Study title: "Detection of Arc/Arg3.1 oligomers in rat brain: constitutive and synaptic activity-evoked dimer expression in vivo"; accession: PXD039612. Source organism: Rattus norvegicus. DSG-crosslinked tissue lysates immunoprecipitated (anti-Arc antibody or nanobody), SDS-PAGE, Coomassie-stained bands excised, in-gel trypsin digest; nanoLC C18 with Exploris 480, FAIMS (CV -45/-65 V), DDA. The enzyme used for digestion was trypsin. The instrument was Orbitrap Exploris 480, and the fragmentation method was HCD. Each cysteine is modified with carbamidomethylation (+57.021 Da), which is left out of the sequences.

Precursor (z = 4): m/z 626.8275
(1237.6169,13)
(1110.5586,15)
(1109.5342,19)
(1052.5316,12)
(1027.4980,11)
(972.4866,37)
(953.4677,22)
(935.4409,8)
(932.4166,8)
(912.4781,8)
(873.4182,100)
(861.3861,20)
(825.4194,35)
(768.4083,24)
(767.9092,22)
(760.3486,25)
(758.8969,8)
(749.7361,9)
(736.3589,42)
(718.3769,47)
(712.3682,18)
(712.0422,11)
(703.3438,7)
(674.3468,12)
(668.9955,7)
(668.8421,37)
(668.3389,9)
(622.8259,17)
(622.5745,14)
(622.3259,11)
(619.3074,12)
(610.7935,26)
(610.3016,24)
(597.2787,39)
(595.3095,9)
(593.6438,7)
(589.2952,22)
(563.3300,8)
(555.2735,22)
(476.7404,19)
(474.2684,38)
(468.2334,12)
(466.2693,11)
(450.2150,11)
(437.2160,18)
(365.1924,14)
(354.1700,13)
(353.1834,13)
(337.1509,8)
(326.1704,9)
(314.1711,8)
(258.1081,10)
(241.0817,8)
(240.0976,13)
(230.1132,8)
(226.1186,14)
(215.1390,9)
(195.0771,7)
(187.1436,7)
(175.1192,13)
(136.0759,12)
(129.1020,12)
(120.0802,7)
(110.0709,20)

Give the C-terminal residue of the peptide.
The residue is arginine (R).

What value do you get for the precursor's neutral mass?
Taking the proton mass 1.00728 off the m/z and then multiplying by 4 gives 2503.281 Da.

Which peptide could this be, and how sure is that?
1) QEILENKDVVVQHVHFDGLER: firm, 99%

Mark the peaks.
110.0709 is H immonium, 120.0802 is F immonium, 175.1192 is y1, 230.1132 is a2, 240.0976 is b2-H2O, 241.0817 is b2-NH3, 258.1081 is b2, 314.1711 is internal-DVV, 353.1834 is b3-H2O, 354.1700 is b3-NH3, 365.1924 is internal-VQH, 437.2160 is y7^2, 466.2693 is b4-H2O, 474.2684 is y4, 476.7404 is b8-H2O^2, 555.2735 is y9^2, 589.2952 is y5, 595.3095 is b5-H2O, 610.3016 is y10-H2O^2, 610.7935 is y10-NH3^2, 619.3074 is y10^2, 622.3259 is p-H2O^4, 622.5745 is p-NH3^4, 622.8259 is p-NH3^4 M+1, 668.8421 is y11^2, 674.3468 is y17^3, 712.0422 is y18^3, 718.3769 is y12^2, 736.3589 is y6, 749.7361 is y19^3, 758.8969 is y13-H2O^2, 767.9092 is y13^2, 768.4083 is y13^2 M+1, 825.4194 is y14^2, 873.4182 is y7, 953.4677 is b8-NH3, 972.4866 is y8, 1052.5316 is b9-NH3, 1109.5342 is y9, 1237.6169 is y10

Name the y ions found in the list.
y1, y4, y5, y6, y7, y8, y9, y10, y11, y12, y13, y14, y17, y18 and y19.

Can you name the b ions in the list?
b2.

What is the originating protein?
Sorting and assembly machinery component 50 homolog (Samm50, Q6AXV4), residues 37 to 57.